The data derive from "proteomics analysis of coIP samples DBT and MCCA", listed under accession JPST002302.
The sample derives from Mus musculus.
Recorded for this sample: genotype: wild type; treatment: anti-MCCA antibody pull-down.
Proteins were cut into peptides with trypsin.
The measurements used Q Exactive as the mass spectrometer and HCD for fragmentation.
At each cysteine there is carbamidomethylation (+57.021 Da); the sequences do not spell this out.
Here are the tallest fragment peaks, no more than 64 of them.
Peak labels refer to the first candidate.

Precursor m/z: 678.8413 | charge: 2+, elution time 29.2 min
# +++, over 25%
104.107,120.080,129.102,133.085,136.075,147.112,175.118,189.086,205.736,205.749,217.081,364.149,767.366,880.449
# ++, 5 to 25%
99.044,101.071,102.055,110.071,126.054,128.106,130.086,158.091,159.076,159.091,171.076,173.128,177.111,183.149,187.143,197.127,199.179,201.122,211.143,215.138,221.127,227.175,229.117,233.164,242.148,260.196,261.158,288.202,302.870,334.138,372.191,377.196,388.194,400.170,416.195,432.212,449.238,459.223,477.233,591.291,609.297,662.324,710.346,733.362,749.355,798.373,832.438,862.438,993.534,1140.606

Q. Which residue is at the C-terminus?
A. That is arginine (R).

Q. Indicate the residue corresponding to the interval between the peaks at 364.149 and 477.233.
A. The gap equals 113.084 and corresponds to leucine or isoleucine (L/I), which has a residue mass of 113.084.

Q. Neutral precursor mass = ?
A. 1355.668 Da, obtained as 2 × (m/z − 1.00728).

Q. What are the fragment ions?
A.
m/z 102.055: Imm-E
m/z 120.080: Imm-F
m/z 158.091: y1-17
m/z 159.076: internal GT
m/z 175.118: y1
m/z 189.086: a2
m/z 199.179: internal LL-28
m/z 217.081: b2
m/z 227.175: internal LL
m/z 233.164: internal FL-28
m/z 261.158: internal FL
m/z 364.149: b3
m/z 432.212: y8-17^2
m/z 449.238: a4
m/z 459.223: b4-18
m/z 477.233: b4
m/z 591.291: y5-18
m/z 609.297: y5
m/z 710.346: y6
m/z 749.355: y7-18
m/z 767.366: y7
m/z 862.438: y8-18
m/z 880.449: y8
m/z 993.534: y9
m/z 1140.606: y10

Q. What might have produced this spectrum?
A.
1. SEFLLGTFTGER, confident, 99%

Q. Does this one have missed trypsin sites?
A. None were missed.